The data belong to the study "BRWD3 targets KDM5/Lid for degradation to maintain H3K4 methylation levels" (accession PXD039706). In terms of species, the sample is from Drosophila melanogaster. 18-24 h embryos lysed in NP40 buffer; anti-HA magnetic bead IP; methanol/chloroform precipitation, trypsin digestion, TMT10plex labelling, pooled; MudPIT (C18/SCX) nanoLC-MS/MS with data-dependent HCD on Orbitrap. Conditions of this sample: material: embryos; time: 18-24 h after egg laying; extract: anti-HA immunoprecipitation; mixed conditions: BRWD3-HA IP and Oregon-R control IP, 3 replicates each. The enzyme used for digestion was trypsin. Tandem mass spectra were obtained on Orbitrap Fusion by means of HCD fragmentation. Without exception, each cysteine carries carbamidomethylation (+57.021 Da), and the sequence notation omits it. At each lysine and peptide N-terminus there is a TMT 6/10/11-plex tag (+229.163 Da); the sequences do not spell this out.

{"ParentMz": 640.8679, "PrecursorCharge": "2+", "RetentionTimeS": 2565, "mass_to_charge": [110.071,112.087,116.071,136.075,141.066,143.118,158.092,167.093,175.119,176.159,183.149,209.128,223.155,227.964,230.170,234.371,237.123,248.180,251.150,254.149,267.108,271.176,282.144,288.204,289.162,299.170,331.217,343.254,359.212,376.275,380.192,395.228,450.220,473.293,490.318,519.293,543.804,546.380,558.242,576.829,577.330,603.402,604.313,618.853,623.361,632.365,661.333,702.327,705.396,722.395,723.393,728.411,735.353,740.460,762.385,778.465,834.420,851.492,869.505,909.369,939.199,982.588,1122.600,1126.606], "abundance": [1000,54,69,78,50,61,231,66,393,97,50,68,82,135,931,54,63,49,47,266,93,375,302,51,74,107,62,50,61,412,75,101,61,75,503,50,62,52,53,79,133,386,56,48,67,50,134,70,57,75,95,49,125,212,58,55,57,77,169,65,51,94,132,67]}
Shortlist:
* EGSTMVAK (confidence 90%)
Modifications: only the fixed ones
Formula: C49[13C]8H99N11[15N]2O17S
Calculated monoisotopic mass: 1279.7212 Da
Explained intensity: 20%
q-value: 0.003
Fragment matches:
  230.17 cleaved tag
  331.22 a1
  359.21 b1
  376.28 y1
  546.38 y3
  604.31 b4
  735.35 b5
  778.47 y5
  834.42 b6